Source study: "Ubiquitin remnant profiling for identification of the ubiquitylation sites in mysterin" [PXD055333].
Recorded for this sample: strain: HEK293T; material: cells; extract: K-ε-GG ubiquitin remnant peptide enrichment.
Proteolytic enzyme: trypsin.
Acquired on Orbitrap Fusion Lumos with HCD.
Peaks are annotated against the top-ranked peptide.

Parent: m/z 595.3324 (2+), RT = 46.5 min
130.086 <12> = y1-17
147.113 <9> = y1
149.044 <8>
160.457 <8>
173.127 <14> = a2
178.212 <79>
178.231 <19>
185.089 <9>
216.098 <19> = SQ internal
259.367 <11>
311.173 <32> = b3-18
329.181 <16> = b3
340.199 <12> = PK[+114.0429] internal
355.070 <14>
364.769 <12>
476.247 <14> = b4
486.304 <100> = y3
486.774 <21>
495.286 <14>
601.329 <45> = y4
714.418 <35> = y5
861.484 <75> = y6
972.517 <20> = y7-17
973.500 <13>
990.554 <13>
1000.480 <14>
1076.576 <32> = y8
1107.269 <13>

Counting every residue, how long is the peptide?
Peptide length = 9 residues.

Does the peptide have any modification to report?
Yes, this peptide has a diglycine remnant of ubiquitin on K8.

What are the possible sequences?
ISQFIDPK[+114.0429]K 0.99

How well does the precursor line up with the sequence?
Calculated m/z: 595.3324; error: 0.0 ppm.

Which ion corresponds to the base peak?
The m/z 486.304 peak is y3, meaning the last 3 residues (PKK), charge 1+.